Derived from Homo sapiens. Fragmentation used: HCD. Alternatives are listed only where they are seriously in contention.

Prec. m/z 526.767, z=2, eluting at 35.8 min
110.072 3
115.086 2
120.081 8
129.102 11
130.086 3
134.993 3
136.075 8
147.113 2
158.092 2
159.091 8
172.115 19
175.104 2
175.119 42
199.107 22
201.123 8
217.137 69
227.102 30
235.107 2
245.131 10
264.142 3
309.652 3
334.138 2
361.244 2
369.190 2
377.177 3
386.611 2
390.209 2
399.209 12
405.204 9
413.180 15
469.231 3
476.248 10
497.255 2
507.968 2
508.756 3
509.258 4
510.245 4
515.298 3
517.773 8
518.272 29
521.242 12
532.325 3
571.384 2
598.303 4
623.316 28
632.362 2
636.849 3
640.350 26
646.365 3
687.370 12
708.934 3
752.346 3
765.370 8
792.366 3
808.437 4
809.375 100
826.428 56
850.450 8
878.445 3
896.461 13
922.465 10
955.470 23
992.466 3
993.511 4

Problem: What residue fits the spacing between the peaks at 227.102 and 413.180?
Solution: Here the gap is 186.078, a match for tryptophan (W) with its residue mass of 186.079.

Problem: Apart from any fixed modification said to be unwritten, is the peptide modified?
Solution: No modifications to list.

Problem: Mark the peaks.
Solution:
mz,ion
110.072,H immonium
158.092,y1-NH3
159.091,W immonium
175.119,y1
199.107,a2
227.102,b2
399.209,y3
405.204,y6-NH3++
413.180,b3
469.231,y7-H2O++
509.258,y4-H2O
510.245,y4-NH3
640.350,y5
826.428,y6
955.470,y7

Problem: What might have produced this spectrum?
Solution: PEWLQSHR
Est. probability: 0.99

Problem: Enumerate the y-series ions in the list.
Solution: y1, y3, y5, y6 and y7.